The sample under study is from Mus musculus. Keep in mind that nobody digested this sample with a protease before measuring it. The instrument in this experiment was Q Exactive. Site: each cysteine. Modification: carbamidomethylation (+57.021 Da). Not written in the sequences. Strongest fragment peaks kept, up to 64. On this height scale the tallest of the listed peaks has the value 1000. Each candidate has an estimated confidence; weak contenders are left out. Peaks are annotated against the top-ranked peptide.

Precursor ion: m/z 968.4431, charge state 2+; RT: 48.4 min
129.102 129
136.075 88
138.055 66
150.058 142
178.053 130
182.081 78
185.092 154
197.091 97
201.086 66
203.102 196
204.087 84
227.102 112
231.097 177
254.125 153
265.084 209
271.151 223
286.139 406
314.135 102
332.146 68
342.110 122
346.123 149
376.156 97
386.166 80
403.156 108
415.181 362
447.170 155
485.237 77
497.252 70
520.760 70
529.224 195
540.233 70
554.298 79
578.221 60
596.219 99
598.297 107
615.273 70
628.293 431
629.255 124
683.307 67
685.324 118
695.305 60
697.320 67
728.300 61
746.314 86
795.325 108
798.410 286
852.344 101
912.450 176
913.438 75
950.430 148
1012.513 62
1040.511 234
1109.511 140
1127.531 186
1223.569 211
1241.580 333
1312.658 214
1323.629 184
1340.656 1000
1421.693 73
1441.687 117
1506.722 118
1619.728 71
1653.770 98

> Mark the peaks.
150.058	y1
185.092	internal-TT-H2O
203.102	internal-TT
227.102	internal-PE
231.097	internal-ET
254.125	b2-NH3
265.084	y2
271.151	b2
314.135	internal-TTE-H2O
332.146	internal-TTE
346.123	internal-TED
415.181	internal-PETS
447.170	internal-TTED
497.252	b4
520.760	b9²⁺
578.221	y5-H2O
596.219	y5
598.297	b5
685.324	b6
798.410	b7
912.450	b8
1012.513	a9
1040.511	b9
1127.531	b10
1223.569	b11-H2O
1241.580	b11
1312.658	a12
1323.629	b12-NH3
1340.656	b12
1441.687	b13
1653.770	b15-H2O

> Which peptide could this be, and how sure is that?
NRPETSLNQSNVTTEDM
Chance of being right: 99%
Next best: none in contention

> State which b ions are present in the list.
b2, b4, b5, b6, b7, b8, b9, b10, b11, b12 and b13.

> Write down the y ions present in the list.
y1, y2 and y5.

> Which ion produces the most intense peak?
The ion b12 gives the peak at m/z 1340.656; it corresponds to the first 12 residues (NRPETSLNQSNV), charge 1+.